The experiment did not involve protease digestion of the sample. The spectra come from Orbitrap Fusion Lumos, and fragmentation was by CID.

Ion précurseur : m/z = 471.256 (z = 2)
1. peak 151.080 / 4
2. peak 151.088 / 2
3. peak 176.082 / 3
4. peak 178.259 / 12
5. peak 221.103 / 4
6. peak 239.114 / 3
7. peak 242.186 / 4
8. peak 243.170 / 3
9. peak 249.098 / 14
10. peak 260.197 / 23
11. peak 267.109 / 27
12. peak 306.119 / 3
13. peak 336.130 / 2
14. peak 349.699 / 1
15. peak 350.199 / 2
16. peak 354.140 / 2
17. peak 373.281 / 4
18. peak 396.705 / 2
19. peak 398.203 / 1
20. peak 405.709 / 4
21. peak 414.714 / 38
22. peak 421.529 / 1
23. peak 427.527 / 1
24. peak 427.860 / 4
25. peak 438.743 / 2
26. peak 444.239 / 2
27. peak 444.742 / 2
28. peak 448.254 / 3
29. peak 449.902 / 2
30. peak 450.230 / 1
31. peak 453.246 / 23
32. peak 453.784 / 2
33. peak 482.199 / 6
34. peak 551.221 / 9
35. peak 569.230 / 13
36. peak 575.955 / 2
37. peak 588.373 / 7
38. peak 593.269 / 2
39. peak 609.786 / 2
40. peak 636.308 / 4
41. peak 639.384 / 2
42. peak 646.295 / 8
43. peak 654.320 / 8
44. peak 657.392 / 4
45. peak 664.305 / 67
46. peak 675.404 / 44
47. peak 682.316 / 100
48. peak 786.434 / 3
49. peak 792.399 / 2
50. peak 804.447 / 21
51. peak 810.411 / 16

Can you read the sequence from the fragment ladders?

In neutral form, the 2+ precursor at m/z 471.256 has a mass of 940.497 Da.

y series | from C-terminus | start H2O + H+ (19.018):
y2 260.197: +241.179 = possibly K + L/I (order not shown)
y3 373.281: +113.084 = L/I
y(n) 588.373: +215.092 = possibly N + T, or Q + S (order not shown)
y(n) 675.404: +87.031 = S
y(n) 804.447: +129.043 = E
Beyond the last y ion, up to the whole peptide (MH+): 137.06 = H

For the b series, read from the N-terminus and start from a proton (1.007):
b2 267.109: +266.102 = possibly E + H (order not shown)
b3 354.140: +87.031 = S
b(n) 482.199: +128.059 = possibly Q, or A + G (order not shown)
b(n) 569.230: +87.031 = S
b(n) 682.316: +113.086 = L/I
b(n) 810.411: +128.095 = K
Last b ion to whole peptide (MH+, less water): 113.08 = L/I

The steps fix HES<128.059>SLKL, where a mass stands for residues that they leave open. I and L are not distinguished.

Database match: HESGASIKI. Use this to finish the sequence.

Gap 128.059 -> GA (128.059)
The whole peptide comes to 940.498 Da, against 940.497 measured.

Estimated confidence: 0.99
Marked peaks: 260.197 (y2), 373.281 (y3), 588.373 (y6), 675.404 (y7), 804.447 (y8), 267.109 (b2), 354.140 (b3), 482.199 (b5), 569.230 (b6), 682.316 (b7), 810.411 (b8), 405.709 (b8++), 242.186 (y2-H2O), 243.170 (y2-NH3), 657.392 (y7-H2O), 786.434 (y8-H2O), 249.098 (b2-H2O), 336.130 (b3-H2O), 551.221 (b6-H2O), 664.305 (b7-H2O), 792.399 (b8-H2O), 396.705 (b8-H2O++), 239.114 (a2), 654.320 (a7)